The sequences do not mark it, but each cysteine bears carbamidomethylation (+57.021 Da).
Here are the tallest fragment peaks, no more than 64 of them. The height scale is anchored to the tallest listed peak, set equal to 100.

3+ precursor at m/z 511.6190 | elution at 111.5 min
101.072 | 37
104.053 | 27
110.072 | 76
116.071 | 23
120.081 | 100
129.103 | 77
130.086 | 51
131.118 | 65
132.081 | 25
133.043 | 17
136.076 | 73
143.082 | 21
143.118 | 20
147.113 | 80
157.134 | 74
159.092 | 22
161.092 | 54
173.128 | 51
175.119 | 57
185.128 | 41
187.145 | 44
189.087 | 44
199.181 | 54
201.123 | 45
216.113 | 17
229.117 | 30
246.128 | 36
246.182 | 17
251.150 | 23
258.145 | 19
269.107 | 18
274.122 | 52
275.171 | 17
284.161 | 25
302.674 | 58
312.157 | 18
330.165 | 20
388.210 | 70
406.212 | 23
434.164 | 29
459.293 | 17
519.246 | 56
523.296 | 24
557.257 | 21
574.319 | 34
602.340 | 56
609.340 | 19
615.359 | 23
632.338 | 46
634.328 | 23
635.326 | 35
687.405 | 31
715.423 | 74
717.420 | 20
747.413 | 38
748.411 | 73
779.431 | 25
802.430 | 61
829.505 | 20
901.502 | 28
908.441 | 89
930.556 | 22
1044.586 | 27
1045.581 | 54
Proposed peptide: LHHMIVDLDNVVK (confidence 0.90)
PTMs: none
Chemical formula: C68H113N19O19S
Calculated monoisotopic mass: 1531.8181 Da
Precursor error: +11.1 ppm
Share of listed intensity explained: 30%
Measured neutral mass: 1531.835 Da
Peak annotations: imm(M) (104.053), imm(H) (110.072), y1-H2O (129.103), y1-NH3 (130.086), y1 (147.113), y3²⁺ (173.128), y2 (246.182), b2 (251.150), b3 (388.210), y4 (459.293), b4 (519.246), y5 (574.319), b5 (632.338), b11-H2O²⁺ (635.326), y6 (687.405), y7 (802.430), y8 (901.502)

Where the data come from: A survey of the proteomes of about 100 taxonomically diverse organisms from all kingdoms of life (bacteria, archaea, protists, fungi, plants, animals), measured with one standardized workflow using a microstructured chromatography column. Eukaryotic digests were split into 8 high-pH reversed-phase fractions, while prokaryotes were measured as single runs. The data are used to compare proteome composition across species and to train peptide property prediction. Sample details: organism: Gallus gallus; fraction: high-pH fraction 7. Proteolytic enzyme: trypsin. The measurements used Q Exactive as the mass spectrometer and HCD for fragmentation.